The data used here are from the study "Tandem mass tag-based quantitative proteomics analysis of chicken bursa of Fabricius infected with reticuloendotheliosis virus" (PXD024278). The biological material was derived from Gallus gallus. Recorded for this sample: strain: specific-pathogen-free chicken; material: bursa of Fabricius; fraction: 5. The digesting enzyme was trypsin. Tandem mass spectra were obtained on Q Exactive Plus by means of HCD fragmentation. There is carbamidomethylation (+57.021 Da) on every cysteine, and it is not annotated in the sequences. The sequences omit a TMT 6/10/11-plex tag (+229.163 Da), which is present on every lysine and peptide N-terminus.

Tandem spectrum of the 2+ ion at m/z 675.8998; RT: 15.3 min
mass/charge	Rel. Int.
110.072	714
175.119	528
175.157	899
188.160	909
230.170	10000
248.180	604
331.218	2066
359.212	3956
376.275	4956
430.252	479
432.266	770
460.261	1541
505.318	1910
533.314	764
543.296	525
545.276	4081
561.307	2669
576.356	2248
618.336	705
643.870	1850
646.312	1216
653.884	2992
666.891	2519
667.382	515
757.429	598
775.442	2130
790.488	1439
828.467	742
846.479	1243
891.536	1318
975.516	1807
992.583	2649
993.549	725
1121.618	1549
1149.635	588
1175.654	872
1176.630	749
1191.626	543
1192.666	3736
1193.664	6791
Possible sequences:
#1 ETTLTAEK, confident, 99%
Calculated monoisotopic mass: 1349.7808 Da
Precursor error: +3.1 ppm
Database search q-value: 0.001
Protein match: thioredoxin-disulfide reductase (NADPH) (TXNRD2, A0A8V1A0M7)
Order taken from the database: L4-T5
Assignments: 376.275 [y1], 505.318 [y2], 576.356 [y3], 790.488 [y5], 891.536 [y6], 992.583 [y7], 359.212 [b1], 460.261 [b2], 561.307 [b3], 775.442 [b5], 846.479 [b6], 975.516 [b7], 543.296 [b3-18], 757.429 [b5-18], 828.467 [b6-18], 331.218 [a1], 432.266 [a2], 533.314 [a3], 666.891 [parent-18^2], 667.382 [parent-17^2], 230.170 [cleaved tag]